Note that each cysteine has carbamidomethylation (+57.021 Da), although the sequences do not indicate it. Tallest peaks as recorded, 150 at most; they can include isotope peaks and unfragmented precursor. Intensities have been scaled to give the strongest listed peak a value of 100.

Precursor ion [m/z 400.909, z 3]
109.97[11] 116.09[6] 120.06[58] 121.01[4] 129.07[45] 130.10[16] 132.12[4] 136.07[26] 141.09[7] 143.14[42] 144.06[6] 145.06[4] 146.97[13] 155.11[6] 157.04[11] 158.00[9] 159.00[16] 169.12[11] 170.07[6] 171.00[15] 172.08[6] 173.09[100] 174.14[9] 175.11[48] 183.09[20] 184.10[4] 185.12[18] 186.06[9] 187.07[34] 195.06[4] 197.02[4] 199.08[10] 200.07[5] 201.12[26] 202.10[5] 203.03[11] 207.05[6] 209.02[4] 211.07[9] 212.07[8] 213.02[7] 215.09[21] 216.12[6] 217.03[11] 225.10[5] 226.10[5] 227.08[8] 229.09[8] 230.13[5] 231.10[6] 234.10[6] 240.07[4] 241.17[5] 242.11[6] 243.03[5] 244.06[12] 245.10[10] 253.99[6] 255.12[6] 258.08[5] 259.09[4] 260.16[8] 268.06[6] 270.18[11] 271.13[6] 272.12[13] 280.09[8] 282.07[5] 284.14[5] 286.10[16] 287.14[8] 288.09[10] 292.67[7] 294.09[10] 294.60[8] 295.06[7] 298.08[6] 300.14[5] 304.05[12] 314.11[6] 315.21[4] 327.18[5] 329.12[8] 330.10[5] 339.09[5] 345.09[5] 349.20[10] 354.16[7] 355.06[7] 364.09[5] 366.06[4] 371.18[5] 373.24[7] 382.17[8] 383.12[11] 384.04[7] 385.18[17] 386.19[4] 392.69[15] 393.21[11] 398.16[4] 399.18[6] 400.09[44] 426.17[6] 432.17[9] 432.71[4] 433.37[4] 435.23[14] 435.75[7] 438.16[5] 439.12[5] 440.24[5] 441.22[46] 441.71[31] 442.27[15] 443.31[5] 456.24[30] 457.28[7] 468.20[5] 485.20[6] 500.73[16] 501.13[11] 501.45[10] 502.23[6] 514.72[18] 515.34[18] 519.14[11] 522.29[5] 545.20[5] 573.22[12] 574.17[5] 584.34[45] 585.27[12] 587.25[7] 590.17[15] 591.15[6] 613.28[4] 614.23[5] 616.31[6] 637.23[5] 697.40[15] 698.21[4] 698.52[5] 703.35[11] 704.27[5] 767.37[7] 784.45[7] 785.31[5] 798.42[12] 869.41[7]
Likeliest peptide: SLMATLKAPLR (99%)
Share of listed intensity explained: 24%
Backbone bonds with an ion: 8 of 10
Protein: Glycodelin (PAEP, P09466)
Protein positions: 48-58
Organism: Homo sapiens
Order not shown by the fragments: S1-L2, A4-T5
Peaks accounted for:
m/z 157.04: y1-H2O
m/z 173.09: a2
m/z 175.11: y1
m/z 183.09: b2-H2O
m/z 201.12: b2
m/z 270.18: y2-H2O
m/z 288.09: y2
m/z 349.20: y6²⁺
m/z 385.18: y3
m/z 386.19: y3 isotope
m/z 435.23: y8²⁺
m/z 456.24: y4
m/z 500.73: y9²⁺
m/z 584.34: y5
m/z 585.27: y5 isotope
m/z 697.40: y6
m/z 698.21: y6 isotope
m/z 798.42: y7 or b8-H2O

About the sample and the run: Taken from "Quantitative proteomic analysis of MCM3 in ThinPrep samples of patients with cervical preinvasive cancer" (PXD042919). The sample was sourced from Homo sapiens. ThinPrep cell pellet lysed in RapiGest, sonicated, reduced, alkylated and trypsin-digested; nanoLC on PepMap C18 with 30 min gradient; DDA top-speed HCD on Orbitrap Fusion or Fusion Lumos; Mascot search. Recorded for this sample: material: cervical cytology cells (ThinPrep liquid-based sample); method: Orbitrap Fusion Lumos, DDA. Protein cleavage by trypsin. Fragment masses are of low resolution, good to about 0.5 m/z.